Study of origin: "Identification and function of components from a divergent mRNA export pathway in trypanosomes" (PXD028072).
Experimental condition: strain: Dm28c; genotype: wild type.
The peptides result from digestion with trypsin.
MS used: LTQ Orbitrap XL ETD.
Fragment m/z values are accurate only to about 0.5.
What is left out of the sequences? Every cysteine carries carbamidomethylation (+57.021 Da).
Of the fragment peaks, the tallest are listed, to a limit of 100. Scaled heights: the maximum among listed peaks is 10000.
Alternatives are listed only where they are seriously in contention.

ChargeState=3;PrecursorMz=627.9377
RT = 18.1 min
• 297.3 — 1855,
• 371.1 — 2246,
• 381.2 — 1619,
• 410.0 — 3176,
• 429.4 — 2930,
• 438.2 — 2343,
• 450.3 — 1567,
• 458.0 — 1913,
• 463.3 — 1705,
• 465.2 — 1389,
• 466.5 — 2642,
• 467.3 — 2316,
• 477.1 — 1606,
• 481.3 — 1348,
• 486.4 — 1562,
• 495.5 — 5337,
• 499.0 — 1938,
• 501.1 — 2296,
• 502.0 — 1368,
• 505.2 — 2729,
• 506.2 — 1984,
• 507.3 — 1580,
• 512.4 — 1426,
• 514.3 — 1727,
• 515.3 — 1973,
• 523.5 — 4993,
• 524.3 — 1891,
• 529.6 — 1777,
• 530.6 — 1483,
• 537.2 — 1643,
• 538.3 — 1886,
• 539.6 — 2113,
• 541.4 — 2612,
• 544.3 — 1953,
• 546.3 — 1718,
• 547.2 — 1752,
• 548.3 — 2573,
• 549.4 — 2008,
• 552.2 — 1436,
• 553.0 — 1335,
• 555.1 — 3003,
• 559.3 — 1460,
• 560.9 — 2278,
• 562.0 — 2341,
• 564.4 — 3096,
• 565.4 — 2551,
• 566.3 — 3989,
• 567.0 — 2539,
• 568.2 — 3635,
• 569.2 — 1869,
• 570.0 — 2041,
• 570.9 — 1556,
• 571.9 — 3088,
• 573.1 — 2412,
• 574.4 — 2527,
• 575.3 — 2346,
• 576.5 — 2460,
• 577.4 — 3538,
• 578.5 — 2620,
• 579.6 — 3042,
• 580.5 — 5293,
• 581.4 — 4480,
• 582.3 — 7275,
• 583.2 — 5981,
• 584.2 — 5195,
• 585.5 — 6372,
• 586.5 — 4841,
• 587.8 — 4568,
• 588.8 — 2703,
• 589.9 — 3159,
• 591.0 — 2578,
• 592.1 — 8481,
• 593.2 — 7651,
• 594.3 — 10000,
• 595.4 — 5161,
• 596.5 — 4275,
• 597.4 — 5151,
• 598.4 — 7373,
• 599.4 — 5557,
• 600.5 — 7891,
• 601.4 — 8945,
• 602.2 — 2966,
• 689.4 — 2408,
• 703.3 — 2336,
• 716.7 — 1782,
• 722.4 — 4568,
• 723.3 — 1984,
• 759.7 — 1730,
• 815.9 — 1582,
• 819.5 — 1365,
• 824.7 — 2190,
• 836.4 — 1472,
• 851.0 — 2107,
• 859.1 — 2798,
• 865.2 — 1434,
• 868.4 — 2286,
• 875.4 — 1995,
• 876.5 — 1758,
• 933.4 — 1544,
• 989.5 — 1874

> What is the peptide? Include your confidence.
M[+15.9949]SNRPTGDGGGNTGNSSEK (99%)

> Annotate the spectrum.
y4: 450.3
b10++: 495.5
b4: 505.2
y12++: 562.0
y5: 564.4
y15++: 689.4
b6: 703.3
y7: 722.4
y7 iso1: 723.3
y17++: 824.7
y8: 836.4
b8: 875.4
b10: 989.5

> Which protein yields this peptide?
Uncharacterized protein (TCDM_08956, V5BFM4), residues 433 to 451.